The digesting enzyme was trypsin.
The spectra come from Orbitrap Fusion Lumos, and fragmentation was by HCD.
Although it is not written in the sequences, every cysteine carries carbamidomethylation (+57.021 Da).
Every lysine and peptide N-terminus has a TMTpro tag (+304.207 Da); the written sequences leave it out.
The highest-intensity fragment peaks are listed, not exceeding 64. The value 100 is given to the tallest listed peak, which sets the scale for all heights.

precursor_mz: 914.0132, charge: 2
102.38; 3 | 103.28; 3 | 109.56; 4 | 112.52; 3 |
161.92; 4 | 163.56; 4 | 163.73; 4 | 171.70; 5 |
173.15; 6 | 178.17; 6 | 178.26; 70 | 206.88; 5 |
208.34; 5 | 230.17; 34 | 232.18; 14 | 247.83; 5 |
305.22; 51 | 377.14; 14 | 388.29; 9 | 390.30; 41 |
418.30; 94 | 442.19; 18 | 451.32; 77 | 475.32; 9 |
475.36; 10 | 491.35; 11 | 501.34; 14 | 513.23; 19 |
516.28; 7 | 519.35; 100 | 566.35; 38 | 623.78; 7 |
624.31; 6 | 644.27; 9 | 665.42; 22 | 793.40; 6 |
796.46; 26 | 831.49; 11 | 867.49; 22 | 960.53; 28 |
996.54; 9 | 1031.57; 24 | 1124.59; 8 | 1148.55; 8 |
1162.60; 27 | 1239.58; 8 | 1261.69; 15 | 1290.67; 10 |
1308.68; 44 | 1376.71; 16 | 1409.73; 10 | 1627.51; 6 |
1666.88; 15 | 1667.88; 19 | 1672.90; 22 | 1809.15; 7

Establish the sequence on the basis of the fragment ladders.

The 2+ precursor at m/z 914.0132 corresponds to a neutral mass of 1826.012 Da.

y series, C-terminal end first, starting from the mass of water plus a proton (19.018):
y1 451.32: +432.30 = K(+304.21)
y2 566.35: +115.03 = D
y3 665.42: +99.07 = V
y4 796.46: +131.04 = M
y5 867.49: +71.03 = A
y6 996.54: +129.05 = E
y7 1124.59: +128.05 = Q
y9 1308.68: +184.09 = possibly P + S (order not shown)
y10 1409.73: +101.05 = T
Last y ion to whole peptide (MH+): 417.29 = L/I with the terminal +304.21

The b ladder begins at 1.007 (a proton) and is read from the N-terminus:
b1 418.30: +417.29 = L/I with the terminal +304.21
b2 519.35: +101.05 = T
b? 831.49: +312.14 = an unresolved gap
b? 960.53: +129.04 = E
b? 1031.57: +71.04 = A
b? 1162.60: +131.03 = M
b? 1261.69: +99.09 = V
b? 1376.71: +115.02 = D
Final b -> MH+ less water: 432.30 = K(+304.21)

These steps get as far as LT[184.09 Da]QEAMVDK, leaving the gaps open. Any L could be I.

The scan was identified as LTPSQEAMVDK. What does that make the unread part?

184.09 = PS (calculated 184.085)
The peptide's calculated mass is 1826.010 Da.

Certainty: very high
Peak identities:
* 451.32 = y1
* 566.35 = y2
* 665.42 = y3
* 796.46 = y4
* 867.49 = y5
* 996.54 = y6
* 1124.59 = y7
* 1308.68 = y9
* 1409.73 = y10
* 418.30 = b1
* 519.35 = b2
* 831.49 = b5
* 960.53 = b6
* 1031.57 = b7
* 1162.60 = b8
* 1261.69 = b9
* 1376.71 = b10
* 1290.67 = y9-18
* 501.34 = b2-18
* 390.30 = a1
* 491.35 = a2
* 442.19 = PSQE internal
* 513.23 = PSQEA internal
* 644.27 = PSQEAM internal
* 305.22 = intact tag